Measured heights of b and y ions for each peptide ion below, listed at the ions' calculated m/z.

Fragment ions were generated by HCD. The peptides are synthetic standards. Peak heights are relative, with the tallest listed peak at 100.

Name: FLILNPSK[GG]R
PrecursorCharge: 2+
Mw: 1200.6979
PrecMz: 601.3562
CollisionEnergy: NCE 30
mz: [1054.637, 941.553, 828.469, 715.385, 601.342, 504.289, 487.328, 471.280, 414.738, 374.244, 358.196, 301.174, 261.160, 175.119]
h: [1, 22, 43, 44, 100, 1, 3, 3, 2, 17, 2, 2, 50, 6]
assignment: ["y8", "y7", "y6", "y5", "y4", "y3", "b4", "y7^2+", "y6^2+", "b3", "y5^2+", "y4^2+", "b2", "y1"]

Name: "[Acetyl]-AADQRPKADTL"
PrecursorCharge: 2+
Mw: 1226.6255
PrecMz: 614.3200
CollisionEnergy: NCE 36
mz: [1114.585, 1096.538, 1043.548, 995.490, 928.521, 880.464, 809.426, 800.462, 644.361, 584.279, 548.773, 547.309, 522.278, 498.249, 464.764, 440.735, 428.178, 348.177, 300.119, 233.150, 185.092, 132.102]
h: [33, 9, 36, 58, 46, 33, 47, 21, 37, 100, 14, 9, 8, 69, 58, 37, 5, 4, 25, 89, 67, 33]
assignment: ["y10", "b10", "y9", "b9", "y8", "b8", "b7", "y7", "y6", "b5", "b10^2+", "y5", "y9^2+", "b9^2+", "y8^2+", "b8^2+", "b4", "y3", "b3", "y2", "b2", "y1"]

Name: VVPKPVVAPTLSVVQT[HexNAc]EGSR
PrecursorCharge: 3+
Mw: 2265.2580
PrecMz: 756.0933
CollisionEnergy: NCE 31
mz: [1165.570, 988.619, 979.469, 880.401, 790.519, 752.342, 719.481, 620.413, 594.871, 521.345, 494.813, 448.215, 319.172, 296.197, 199.144, 175.119]
h: [22, 10, 58, 32, 85, 24, 28, 12, 12, 100, 10, 23, 31, 67, 69, 8]
assignment: ["y9", "b10", "y7", "y6", "b8", "y5", "b7", "b6", "b12^2+", "b5", "b10^2+", "y4", "y3", "b3", "b2", "y1"]

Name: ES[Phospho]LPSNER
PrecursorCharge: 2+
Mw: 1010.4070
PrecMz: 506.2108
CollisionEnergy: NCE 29
mz: [715.373, 602.289, 505.237, 418.204, 304.162, 301.648, 297.048, 175.119]
h: [4, 100, 18, 5, 4, 98, 2, 5]
assignment: ["y6", "y5", "y4", "y3", "y2", "y5^2+", "b2", "y1"]

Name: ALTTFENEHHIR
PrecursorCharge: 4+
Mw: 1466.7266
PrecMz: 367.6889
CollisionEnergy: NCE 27
mz: [934.449, 805.406, 691.363, 642.310, 591.786, 562.321, 541.262, 467.728, 425.262, 403.207, 394.860, 346.185, 288.203, 286.176, 281.664, 213.135, 185.128, 175.119]
h: [13, 27, 16, 7, 38, 42, 100, 61, 70, 58, 2, 8, 35, 7, 36, 8, 35, 27]
assignment: ["y7", "y6", "y5", "y10^2+", "y9^2+", "y4", "y8^2+", "y7^2+", "y3", "y6^2+", "y9^3+", "y5^2+", "y2", "b3", "y4^2+", "y3^2+", "b2", "y1"]

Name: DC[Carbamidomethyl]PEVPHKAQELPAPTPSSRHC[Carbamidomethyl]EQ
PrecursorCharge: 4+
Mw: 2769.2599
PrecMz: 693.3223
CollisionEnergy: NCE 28
mz: [1366.617, 1269.564, 1198.527, 1101.474, 1085.526, 1000.427, 968.471, 904.423, 903.374, 885.928, 868.905, 832.408, 816.342, 804.875, 800.057, 786.877, 757.043, 751.359, 740.354, 724.020, 702.832, 691.669, 683.812, 646.290, 645.983, 635.286, 601.229, 599.767, 581.769, 502.160, 500.717, 456.210, 436.150, 373.118, 276.065, 147.076]
h: [6, 4, 19, 5, 14, 39, 5, 7, 4, 3, 2, 100, 3, 2, 4, 6, 18, 5, 14, 54, 4, 9, 87, 6, 4, 8, 8, 69, 2, 15, 57, 7, 4, 2, 80, 16]
assignment: ["y12", "y11", "y10", "y9", "y19^2+", "y8", "y17^2+", "y16^2+", "y7", "b16^2+", "y15^2+", "y22^3+", "y6", "y14^2+", "y21^3+", "b14^2+", "y20^3+", "b13^2+", "y13^2+", "y19^3+", "b12^2+", "y18^3+", "y12^2+", "b11^2+", "y17^3+", "y11^2+", "b5", "y10^2+", "b10^2+", "b4", "y8^2+", "y12^3+", "y3", "b3", "b2", "y1"]

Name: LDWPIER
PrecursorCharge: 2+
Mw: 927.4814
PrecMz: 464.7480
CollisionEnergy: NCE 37
mz: [815.405, 700.378, 514.298, 417.246, 304.162, 257.653, 229.118, 175.119]
h: [9, 32, 100, 10, 8, 8, 7, 28]
assignment: ["y6", "y5", "y4", "y3", "y2", "y4^2+", "b2", "y1"]